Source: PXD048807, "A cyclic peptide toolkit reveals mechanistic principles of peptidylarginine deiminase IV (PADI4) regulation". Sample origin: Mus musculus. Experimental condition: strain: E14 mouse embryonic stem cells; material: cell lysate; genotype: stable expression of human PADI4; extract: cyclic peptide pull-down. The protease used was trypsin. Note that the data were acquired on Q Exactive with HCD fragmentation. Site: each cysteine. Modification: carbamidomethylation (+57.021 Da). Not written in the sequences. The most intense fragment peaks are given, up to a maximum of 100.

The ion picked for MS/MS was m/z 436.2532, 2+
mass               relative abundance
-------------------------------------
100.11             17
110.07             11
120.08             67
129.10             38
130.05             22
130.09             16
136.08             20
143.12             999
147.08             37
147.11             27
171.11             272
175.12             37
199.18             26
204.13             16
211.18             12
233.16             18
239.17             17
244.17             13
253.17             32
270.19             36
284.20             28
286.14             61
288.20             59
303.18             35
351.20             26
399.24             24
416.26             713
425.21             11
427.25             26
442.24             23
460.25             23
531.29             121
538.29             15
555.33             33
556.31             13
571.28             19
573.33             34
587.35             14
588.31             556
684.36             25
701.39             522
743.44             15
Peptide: GILGDLRQ
Assignment confidence: 0.99
Elemental formula: C37H66N12O12 | Theoretical neutral mass: 870.4923 Da | Error: -0.5 ppm | Share of listed intensity explained: 85% | Backbone bonds with an ion: 6 of 7 | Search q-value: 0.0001 | Source protein: Undifferentiated embryonic cell transcription factor 1 (Utf1, Q6J1H4) | Protein positions: 332-339 | Stretches of unproven order: G1-I2
Peaks accounted for: y(1) (147.08); y(2) (303.18); y(3) (416.26); y(4) (531.29); y(5) (588.31); y(6) (701.39); y(6)^2 (351.20); b(2) (171.11); b(3) (284.20); y(1)-NH3 (130.05); y(3)-NH3 (399.24); y(5)-NH3 (571.28); y(5)-NH3^2 (286.14); y(6)-NH3 (684.36); a(2) (143.12); internal LR (270.19); internal GDLR (442.24)